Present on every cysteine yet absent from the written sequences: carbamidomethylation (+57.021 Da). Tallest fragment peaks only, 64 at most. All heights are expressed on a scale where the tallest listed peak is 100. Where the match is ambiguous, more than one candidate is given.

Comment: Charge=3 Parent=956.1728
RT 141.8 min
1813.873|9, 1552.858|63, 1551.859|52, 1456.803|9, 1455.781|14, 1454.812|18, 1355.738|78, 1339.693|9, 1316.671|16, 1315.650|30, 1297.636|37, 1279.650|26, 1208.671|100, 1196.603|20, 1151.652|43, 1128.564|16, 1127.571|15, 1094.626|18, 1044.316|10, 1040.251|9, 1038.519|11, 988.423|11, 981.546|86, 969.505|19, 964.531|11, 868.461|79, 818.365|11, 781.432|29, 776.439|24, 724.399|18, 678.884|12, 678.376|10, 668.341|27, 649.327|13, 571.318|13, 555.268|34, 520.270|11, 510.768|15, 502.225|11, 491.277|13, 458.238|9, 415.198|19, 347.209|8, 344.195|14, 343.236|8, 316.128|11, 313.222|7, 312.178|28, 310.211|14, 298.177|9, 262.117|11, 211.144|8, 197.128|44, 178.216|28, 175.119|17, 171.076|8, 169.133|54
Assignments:
175.119,y1
312.178,y2
555.268,y4
668.341,y5
781.432,y6
981.546,y8
491.277,y8 2+
1094.626,y9
1151.652,y10
1208.671,y11
1355.738,y12
678.376,y12 2+
1454.812,y13
1551.859,y14
776.439,y14 2+
197.128,b2
310.211,b3
724.399,b6
868.461,b8
969.505,b9
1127.571,b11
1315.650,b13
964.531,y8-NH3
1038.519,b10-H2O
1196.603,b12-H2O
1297.636,b13-H2O
169.133,a2
211.144,PI internal
262.117,FGG internal
298.177,TPV internal
316.128,PW[Dioxidation] internal
344.195,PVF internal
415.198,PW[Dioxidation]V internal
458.238,PVFGG internal
678.884,y12 2+ M+1
1552.858,y14 M+1
Candidates, best first:
1) VPIPW[Dioxidation]VSGTSASTPVFGGILSLINEHR (confidence 0.85)
Modifications: dioxidation on W5 | Source protein: Tripeptidyl-peptidase 1 (TPP1, O14773) | Protein's organism: Homo sapiens | Order taken from the database: V1-P2, P4-V6, S7-G8, S10-A11, S12-T13, L20-S21, N24-E25

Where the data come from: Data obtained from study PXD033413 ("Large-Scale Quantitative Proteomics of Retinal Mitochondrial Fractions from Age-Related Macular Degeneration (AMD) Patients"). Sample organism: Homo sapiens. Conditions of this sample: material: retinal pigment epithelium, organelle-enriched fraction; clinical group: early AMD (Minnesota Grading System stage 2). The enzyme used for digestion was trypsin. The data come from Orbitrap Fusion Lumos.